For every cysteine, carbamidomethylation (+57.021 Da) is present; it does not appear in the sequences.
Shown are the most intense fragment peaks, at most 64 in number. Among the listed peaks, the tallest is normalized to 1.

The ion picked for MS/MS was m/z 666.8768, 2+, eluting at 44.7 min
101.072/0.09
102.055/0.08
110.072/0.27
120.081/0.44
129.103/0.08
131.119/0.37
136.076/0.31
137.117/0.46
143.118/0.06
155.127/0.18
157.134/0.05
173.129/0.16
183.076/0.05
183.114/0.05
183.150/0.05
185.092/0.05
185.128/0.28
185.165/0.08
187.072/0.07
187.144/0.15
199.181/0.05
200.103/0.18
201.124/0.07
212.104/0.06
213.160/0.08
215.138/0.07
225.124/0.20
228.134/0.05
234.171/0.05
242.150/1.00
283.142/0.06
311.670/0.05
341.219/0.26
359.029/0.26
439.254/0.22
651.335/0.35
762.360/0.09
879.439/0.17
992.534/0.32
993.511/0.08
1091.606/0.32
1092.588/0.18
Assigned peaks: 155.127 y1 +K(+8.01) | 439.254 y3 +HF | 651.335 y5 +PD | 879.439 y7 +VE | 992.534 y8 +L | 1091.606 y9 +V | 242.150 b2 +IQ | 341.219 b3 +V | 137.117 y1-H2O | 762.360 y6-H2O | 225.124 b2-NH3 | 185.165 internal VL-CO | 213.160 internal VL | 228.134 internal QV | 101.072 Q immonium | 102.055 E immonium | 110.072 H immonium | 120.081 F immonium
Interpretation: IQVLVEPDHFK(+8.01)
Certainty: 99%
Mods: a heavy SILAC label on K11; Precursor error: +4.6 ppm; Explained intensity: 62%; Precursor neutral mass: 1331.739 Da; Residues the ladder does not order: I1-Q2, V5-E6, P7-D8, H9-F10

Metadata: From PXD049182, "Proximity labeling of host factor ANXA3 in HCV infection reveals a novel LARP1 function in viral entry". Recorded for this sample: organism: Homo sapiens; hepatitis C virus; strain: Huh7.5; material: cell lysate streptavidin pull-down; extract: biotinylated proteins, streptavidin enrichment, in-gel trypsin digest. Digestion: trypsin. Instrument and fragmentation method: Q Exactive, HCD.